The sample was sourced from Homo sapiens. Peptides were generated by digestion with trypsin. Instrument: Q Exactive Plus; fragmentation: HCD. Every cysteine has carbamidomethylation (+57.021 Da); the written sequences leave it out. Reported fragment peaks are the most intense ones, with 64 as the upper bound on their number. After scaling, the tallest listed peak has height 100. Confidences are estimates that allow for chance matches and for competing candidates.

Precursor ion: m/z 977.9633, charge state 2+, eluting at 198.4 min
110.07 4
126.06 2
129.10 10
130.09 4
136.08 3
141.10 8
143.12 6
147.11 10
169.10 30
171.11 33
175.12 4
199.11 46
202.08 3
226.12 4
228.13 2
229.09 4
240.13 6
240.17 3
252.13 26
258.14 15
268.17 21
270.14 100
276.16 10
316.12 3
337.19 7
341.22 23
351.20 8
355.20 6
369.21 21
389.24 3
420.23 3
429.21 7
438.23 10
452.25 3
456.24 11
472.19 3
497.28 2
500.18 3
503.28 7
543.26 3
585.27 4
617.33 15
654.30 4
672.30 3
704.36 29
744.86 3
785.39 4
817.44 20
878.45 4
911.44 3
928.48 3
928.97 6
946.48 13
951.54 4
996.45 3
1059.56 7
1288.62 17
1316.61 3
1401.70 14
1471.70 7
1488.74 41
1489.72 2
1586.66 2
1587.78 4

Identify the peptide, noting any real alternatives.
TPAVSIS(ph)CLELSNNLEK - 99%

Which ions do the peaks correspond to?
y1-H2O at 129.10 | y1-NH3 at 130.09 | PA-CO internal at 141.10 | y1 at 147.11 | PA internal at 169.10 | a2 at 171.11 | b2 at 199.11 | SN internal at 202.08 | NL internal at 228.13 | NN internal at 229.09 | b3-H2O at 252.13 | y2-H2O at 258.14 | PAV internal at 268.17 | b3 at 270.14 | y2 at 276.16 | SNN internal at 316.12 | a4 at 341.22 | b4-H2O at 351.20 | PAVS internal at 355.20 | b4 at 369.21 | y3 at 389.24 | LSNN internal at 429.21 | b5-H2O at 438.23 | b5 at 456.24 | y4 at 503.28 | y5 at 617.33 | y6 at 704.36 | y7 at 817.44 | y16-H3PO4 2+ at 878.45 | y8-H2O at 928.48 | precursor-H3PO4 2+ at 928.97 | y8 at 946.48 | y9 at 1059.56 | y11-H3PO4 at 1288.62 | y12-H3PO4 at 1401.70 | y13-H3PO4 at 1488.74

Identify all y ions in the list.
y1, y2, y3, y4, y5, y6, y7, y8 and y9.

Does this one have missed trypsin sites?
No missed cleavages.

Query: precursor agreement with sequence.
The theoretical value, m/z 977.9632, yields a relative error of +0.1 ppm.